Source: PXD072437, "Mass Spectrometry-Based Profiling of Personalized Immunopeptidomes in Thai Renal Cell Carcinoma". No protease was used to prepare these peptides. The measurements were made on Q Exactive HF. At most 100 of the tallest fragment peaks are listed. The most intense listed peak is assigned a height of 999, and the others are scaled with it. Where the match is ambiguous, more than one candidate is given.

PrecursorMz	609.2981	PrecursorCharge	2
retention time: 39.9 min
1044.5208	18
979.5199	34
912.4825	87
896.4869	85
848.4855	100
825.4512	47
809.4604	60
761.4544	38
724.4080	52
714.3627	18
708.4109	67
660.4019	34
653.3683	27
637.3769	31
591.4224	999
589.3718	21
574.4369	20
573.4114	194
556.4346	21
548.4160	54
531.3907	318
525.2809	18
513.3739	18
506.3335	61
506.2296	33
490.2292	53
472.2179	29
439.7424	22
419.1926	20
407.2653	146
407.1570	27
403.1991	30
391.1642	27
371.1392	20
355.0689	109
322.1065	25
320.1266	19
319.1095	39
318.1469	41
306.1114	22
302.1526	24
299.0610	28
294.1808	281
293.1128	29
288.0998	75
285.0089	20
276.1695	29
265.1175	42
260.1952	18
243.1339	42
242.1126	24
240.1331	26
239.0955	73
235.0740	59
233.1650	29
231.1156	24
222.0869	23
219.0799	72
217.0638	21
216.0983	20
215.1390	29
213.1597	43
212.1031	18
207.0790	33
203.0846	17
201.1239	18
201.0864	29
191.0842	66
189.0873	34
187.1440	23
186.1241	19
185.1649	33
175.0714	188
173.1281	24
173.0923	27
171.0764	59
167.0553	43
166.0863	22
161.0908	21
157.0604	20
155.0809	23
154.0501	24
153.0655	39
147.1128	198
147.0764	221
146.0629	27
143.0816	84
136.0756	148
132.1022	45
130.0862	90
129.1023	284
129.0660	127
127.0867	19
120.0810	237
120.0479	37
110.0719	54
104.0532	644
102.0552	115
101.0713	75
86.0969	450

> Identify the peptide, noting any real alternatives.
SSMSTAM(+15.99)VIFK, very high, 98%

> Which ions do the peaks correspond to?
86.0969,immonium L/I
104.0532,immonium M
120.0810,immonium F
129.1023,y_1-18
130.0862,y_1-17
147.0764,a_2
147.1128,y_1
157.0604,b_2-18
175.0714,b_2
276.1695,y_2-18
288.0998,b_3-18
294.1808,y_2
306.1114,b_3
318.1469,internal-AM(+15.99)V
320.1266,internal-MST
391.1642,internal-MSTA
407.1570,internal-SMST
407.2653,y_3
419.1926,internal-TAM(+15.99)V
506.3335,y_4
589.3718,y_5-64
653.3683,y_5
724.4080,y_6
761.4544,y_7-64
825.4512,y_7
848.4855,y_8-64
912.4825,y_8

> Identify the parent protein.
Cubilin (CUBN, O60494), residues 3366 to 3376.

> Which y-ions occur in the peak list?
y1, y2, y3, y4, y5, y6, y7 and y8.

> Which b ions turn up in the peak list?
b2 and b3.